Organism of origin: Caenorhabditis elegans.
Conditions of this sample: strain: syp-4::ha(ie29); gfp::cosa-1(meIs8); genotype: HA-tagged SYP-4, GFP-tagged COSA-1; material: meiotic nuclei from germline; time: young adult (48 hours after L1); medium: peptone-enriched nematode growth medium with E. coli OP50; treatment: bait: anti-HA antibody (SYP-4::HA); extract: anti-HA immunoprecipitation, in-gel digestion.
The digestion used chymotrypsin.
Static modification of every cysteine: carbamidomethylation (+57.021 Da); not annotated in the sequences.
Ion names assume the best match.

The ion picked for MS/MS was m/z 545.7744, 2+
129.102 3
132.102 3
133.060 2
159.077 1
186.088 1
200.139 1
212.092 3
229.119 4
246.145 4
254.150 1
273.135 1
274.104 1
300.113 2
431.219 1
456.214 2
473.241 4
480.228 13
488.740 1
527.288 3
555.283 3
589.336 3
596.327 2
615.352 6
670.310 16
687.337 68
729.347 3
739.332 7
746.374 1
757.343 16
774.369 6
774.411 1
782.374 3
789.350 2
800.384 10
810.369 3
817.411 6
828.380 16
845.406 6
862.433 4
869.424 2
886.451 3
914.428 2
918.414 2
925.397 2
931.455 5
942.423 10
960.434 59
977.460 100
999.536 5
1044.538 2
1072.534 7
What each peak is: {"y1 +L": 132.102, "y2 +N": 246.145, "y7": 774.411, "b3 +CRR": 473.241, "b5 +VD": 687.337, "b6 +S": 774.369, "b7 +A": 845.406, "b8²⁺ +N": 480.228, "y2-NH3": 229.119, "b2-NH3": 300.113, "b3-NH3": 456.214, "b4-NH3": 555.283, "b5-NH3": 670.310, "b6-NH3": 757.343, "b7-NH3": 828.380, "b8-NH3": 942.423, "a6": 746.374, "a7": 817.411, "internal DSA": 274.104}
Suggested sequence: CRRVDSANL [99%]
Molecular formula: C42H75N17O15S
Monoisotopic mass: 1089.5349 Da
Precursor mass error: -0.6 ppm
Source protein: Acetyl-CoA hydrolase (CELE_ZK1320.9, Q09657)
Organism: Caenorhabditis elegans